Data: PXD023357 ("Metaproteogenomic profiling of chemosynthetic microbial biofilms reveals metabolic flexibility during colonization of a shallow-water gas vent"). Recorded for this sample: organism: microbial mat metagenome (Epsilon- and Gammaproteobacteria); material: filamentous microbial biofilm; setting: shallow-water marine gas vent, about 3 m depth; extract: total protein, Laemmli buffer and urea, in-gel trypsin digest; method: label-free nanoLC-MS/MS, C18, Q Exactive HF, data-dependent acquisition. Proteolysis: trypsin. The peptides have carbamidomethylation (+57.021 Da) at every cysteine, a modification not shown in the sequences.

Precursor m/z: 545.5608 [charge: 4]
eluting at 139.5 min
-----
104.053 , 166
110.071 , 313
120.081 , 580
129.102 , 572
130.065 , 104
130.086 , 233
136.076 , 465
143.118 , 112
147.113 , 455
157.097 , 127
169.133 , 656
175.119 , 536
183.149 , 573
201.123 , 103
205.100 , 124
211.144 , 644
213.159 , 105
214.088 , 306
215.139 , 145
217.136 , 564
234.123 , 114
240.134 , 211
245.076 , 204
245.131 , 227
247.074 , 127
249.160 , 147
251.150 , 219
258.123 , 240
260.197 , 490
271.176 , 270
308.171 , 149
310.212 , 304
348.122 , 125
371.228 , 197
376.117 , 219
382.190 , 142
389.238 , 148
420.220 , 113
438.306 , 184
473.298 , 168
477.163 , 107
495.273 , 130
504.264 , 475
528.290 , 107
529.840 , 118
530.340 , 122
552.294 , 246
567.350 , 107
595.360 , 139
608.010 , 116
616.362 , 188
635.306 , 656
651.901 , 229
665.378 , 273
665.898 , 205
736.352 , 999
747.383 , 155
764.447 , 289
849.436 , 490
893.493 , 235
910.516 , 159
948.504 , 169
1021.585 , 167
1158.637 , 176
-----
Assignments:
y1 +K	147.113
y2 +L	260.197
y3 +E	389.238
y4 +D	504.264
y5 +M	635.306
y6 +T	736.352
y7 +L	849.436
y8 +V	948.504
y10 +PI	1158.637
y16+++	608.010
b2 +LM	245.131
b4 +IH	495.273
b5 +G	552.294
b6 +L	665.378
b7 +V	764.447
b8 +E	893.493
b9 +K	1021.585
b11++ +PI	616.362
b12++ +V	665.898
y1-H2O	129.102
y1-NH3	130.086
y3-H2O	371.228
a2	217.136
internal PI-CO	183.149
internal PI	211.144
internal LV	213.159
internal LT	215.139
internal DE	245.076
internal MD	247.074
internal IH	251.150
internal IHG	308.171
internal PIV	310.212
internal TMD	348.122
internal MDE	376.117
internal MIH	382.190
internal KPIV	438.306
internal TMDE	477.163
M immonium	104.053
H immonium	110.071
Call: LMIHGLVEKPIVLTMDELK 99%
Mods: none
Formula: C99H171N23O27S2
Theoretical neutral mass: 2178.2156 Da
Mass error: -0.7 ppm
Share of listed intensity explained: 67%
Bond coverage: 16 of 18
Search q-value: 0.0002
Neutral mass: 2178.214 Da